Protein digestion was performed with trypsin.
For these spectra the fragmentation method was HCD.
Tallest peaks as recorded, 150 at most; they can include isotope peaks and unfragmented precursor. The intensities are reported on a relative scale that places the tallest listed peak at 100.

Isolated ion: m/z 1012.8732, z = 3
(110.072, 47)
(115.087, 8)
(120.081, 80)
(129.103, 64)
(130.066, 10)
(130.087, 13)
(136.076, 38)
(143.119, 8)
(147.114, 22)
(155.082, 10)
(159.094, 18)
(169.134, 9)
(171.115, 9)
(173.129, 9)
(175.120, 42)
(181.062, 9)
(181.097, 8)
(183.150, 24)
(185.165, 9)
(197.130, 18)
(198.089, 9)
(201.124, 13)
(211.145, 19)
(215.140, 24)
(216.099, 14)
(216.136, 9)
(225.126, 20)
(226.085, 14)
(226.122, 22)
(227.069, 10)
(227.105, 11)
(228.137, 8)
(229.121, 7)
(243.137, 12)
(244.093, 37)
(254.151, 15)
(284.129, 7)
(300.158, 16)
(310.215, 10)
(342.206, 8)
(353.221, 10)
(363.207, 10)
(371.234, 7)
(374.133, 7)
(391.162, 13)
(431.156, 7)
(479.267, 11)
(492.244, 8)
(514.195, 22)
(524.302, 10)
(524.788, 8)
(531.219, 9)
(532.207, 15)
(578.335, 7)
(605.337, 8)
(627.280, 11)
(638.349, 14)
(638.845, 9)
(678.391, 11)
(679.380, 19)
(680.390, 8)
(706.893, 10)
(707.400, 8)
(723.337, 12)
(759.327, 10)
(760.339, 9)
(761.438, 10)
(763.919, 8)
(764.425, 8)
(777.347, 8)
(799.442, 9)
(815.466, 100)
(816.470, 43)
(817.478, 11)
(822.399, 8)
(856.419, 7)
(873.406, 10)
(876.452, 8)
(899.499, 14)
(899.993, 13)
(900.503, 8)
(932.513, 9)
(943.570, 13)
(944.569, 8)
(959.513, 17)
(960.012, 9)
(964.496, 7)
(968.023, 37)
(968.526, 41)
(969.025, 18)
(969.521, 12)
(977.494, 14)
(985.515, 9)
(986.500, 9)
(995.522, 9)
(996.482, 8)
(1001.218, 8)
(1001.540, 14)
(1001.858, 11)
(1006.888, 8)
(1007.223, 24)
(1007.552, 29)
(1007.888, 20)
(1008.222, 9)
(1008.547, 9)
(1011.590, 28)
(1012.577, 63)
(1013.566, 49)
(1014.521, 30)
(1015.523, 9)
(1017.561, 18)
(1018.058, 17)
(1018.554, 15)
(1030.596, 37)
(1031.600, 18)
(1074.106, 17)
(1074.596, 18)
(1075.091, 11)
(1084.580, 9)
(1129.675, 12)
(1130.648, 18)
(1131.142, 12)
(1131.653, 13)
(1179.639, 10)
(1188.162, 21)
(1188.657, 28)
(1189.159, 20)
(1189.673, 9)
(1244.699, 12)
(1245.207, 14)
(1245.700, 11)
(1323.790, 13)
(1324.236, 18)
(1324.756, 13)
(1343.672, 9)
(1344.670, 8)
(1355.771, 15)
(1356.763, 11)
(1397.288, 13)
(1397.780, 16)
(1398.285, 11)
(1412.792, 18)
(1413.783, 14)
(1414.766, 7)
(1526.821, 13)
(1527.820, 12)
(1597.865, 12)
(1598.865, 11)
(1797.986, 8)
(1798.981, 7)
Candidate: QDFGTIDILVHSLANGPEVSKPLLETSR - 99%
PTMs: none
Formula: C134H218N36O44
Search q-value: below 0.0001
Residues whose order the peaks leave open: Q1-D2, G4-T5, S12-L13, P17-E18, P22-L23, T26-S27
Assignments: {"175.120": "y1", "363.207": "y3", "492.244": "y4", "605.337": "y5", "815.466": "y7", "943.570": "y8", "1030.596": "y9", "1129.675": "y10", "1355.771": "y12", "678.391": "y12++", "1412.792": "y13", "706.893": "y13++", "1526.821": "y14", "763.919": "y14++", "1597.865": "y15", "799.442": "y15++", "1797.986": "y17", "899.499": "y17++", "968.023": "y18++", "1017.561": "y19++", "1074.106": "y20++", "1130.648": "y21++", "1188.162": "y22++", "1244.699": "y23++", "1397.288": "y26++", "244.093": "b2", "391.162": "b3", "777.347": "b7", "959.513": "y18-NH3++", "1179.639": "y22-NH3++", "226.085": "b2-H2O", "227.069": "b2-NH3", "374.133": "b3-NH3", "431.156": "b4-NH3", "531.219": "b5-H2O", "532.207": "b5-NH3", "759.327": "b7-H2O", "873.406": "b8-NH3", "985.515": "b9-H2O", "986.500": "b9-NH3", "1084.580": "b10-H2O", "995.522": "b19-NH3++", "216.099": "a2", "1006.888": "prec-H2O+++", "1007.223": "prec-NH3+++", "155.082": "int GP", "173.129": "int SL-CO", "183.150": "int PL-CO", "197.130": "int TI-H2O", "201.124": "int SL", "211.145": "int PL", "215.140": "int TI", "216.136": "int SK", "225.126": "int LE-H2O", "227.105": "int PE", "229.121": "int ID", "243.137": "int LE", "284.129": "int GPE", "342.206": "int IDI", "110.072": "H immonium", "120.081": "F immonium", "707.400": "y13++ M+1", "764.425": "y14++ M+1", "816.470": "y7 M+1", "817.478": "y7 M+2", "899.993": "y17++ M+1", "944.569": "y8 M+1", "960.012": "y18-NH3++ M+1", "968.526": "y18++ M+1", "969.025": "y18++ M+2", "969.521": "y18++ M+3", "1007.552": "prec-NH3+++ M+1", "1007.888": "prec-NH3+++ M+2", "1008.222": "prec-NH3+++ M+3", "1018.058": "y19++ M+1", "1018.554": "y19++ M+2", "1031.600": "y9 M+1", "1131.142": "y21++ M+1", "1131.653": "y21++ M+2", "1188.657": "y22++ M+1", "1189.159": "y22++ M+2", "1245.207": "y23++ M+1", "1245.700": "y23++ M+2", "1356.763": "y12 M+1", "1397.780": "y26++ M+1", "1398.285": "y26++ M+2", "1413.783": "y13 M+1", "1527.820": "y14 M+1", "1598.865": "y15 M+1", "1798.981": "y17 M+1"}